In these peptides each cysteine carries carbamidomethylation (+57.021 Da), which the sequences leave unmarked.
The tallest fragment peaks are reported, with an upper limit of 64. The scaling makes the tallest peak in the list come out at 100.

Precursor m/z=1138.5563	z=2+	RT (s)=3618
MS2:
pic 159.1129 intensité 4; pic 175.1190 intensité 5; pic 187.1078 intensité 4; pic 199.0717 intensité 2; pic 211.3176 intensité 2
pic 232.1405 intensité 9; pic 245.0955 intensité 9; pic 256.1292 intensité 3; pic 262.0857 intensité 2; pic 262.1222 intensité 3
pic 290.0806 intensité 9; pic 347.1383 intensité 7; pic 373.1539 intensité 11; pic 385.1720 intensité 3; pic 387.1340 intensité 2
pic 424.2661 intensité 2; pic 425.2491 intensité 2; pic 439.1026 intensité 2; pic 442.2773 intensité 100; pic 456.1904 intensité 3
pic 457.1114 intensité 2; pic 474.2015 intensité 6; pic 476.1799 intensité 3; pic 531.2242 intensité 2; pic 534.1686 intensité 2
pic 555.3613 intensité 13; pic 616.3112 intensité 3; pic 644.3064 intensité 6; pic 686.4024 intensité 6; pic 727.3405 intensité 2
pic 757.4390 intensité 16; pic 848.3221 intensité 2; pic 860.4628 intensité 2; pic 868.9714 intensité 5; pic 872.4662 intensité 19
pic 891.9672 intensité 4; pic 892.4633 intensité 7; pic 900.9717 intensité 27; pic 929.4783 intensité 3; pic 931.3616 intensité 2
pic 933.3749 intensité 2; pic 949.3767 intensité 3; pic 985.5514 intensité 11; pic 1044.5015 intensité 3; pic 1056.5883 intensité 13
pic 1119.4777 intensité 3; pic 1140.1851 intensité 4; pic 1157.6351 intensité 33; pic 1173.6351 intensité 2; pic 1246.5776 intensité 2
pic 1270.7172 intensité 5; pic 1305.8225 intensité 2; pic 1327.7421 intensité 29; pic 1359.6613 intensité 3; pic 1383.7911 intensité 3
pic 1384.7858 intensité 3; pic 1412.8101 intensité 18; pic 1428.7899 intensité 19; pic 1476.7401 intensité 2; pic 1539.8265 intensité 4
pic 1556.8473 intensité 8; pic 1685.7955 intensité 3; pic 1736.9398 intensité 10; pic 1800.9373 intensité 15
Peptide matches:
1. SVCEPM[Oxidation]QTGITAIDAMIPIGR (99%)
Elemental formula: C95H162N26O32S3
Calculated monoisotopic mass: 2275.1011 Da
Precursor mass error: -1.3 ppm
Intensity explained: 85%
Cleavages seen: 17 of 20
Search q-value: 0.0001
Protein: ATP synthase subunit alpha (atpA, P27179)
Stretches of unproven order: S1-V2, P5-M6, P18-I19
Labelled peaks:
  442.2773 y4
  1157.6351 y11
  1327.7421 y13
  900.9717 y17^2
  1428.7899 y14
  872.4662 y8
  757.4390 y7
  1800.9373 y17
  1056.5883 y10
  555.3613 y5
  985.5514 y9
  373.1539 int(PM[Oxidation]Q)
  1736.9398 y17-CH4SO
  245.0955 int(PM[Oxidation])
  290.0806 int(CE)
  232.1405 y2
  1556.8473 y15
  347.1383 b3
  892.4633 y17-NH3^2
  644.3064 int(PM[Oxidation]QTGI)
  686.4024 y6
  474.2015 int(PM[Oxidation]QT)
  868.9714 y17-CH4SO^2
  1270.7172 y12
  175.1190 y1
  159.1129 a2
  187.1078 b2
  1539.8265 y15-NH3
  891.9672 y17-H2O^2
  949.3767 b8
  476.1799 b4
  1119.4777 b10
  262.0857 int(CE-CO)
  387.1340 int(CEP)
  424.2661 y4-H2O
  425.2491 y4-NH3
  531.2242 int(PM[Oxidation]QTG)
  931.3616 b8-H2O
  848.3221 b7
  534.1686 int(CEPM[Oxidation])

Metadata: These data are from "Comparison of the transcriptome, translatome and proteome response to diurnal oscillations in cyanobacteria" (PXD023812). Material from Synechocystis sp. PCC 6803 substr. GT-I was analysed. The sample: strain: PCC 6803 substrain GT-I; material: cells; medium: BG-11; setting: turbidostat photobioreactor, artificial day-night light regime, 7% CO2. Enzyme: trypsin. The peptide ions were fragmented by HCD; the mass spectrometer was Q Exactive HF.